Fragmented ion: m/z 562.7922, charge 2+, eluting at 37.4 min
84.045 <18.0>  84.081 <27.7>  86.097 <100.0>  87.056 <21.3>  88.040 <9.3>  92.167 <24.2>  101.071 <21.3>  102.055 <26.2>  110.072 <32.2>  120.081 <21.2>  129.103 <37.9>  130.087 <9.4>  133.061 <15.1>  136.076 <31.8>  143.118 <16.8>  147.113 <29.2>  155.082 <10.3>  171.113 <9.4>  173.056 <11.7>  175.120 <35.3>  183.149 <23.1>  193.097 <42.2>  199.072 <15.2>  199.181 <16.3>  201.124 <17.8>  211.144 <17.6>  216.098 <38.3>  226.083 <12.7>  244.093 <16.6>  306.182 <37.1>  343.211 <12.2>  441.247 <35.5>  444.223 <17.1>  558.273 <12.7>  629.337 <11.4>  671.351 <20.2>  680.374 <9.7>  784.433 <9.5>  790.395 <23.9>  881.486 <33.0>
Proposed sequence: NEPLLNPGDR
Estimated probability: 0.99
Formula: C47H77N15O17; Calculated monoisotopic mass: 1123.5622 Da; Explained intensity: 42%; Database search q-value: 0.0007; Protein: Disco-interacting protein 2 homolog A (Dip2a, Q8BWT5); Position in protein: 341-350; Protein's organism: Mus musculus; Observed mass: 1123.570 Da; Residues the ladder does not order: N1-E2, L5-N6, P7-D9
Matched peaks: 84.045 Imm-E-H2O; 86.097 Imm-L/I; 87.056 a1; 88.040 Imm-D; 102.055 Imm-E; 175.120 y1; 216.098 a2; 226.083 b2-H2O; 244.093 b2; 441.247 y8++; 444.223 y4; 671.351 y6; 784.433 y7; 881.486 y8

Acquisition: The specimen is from Mus musculus. Peptides were generated by digestion with trypsin. Instrument: Q Exactive, HCD.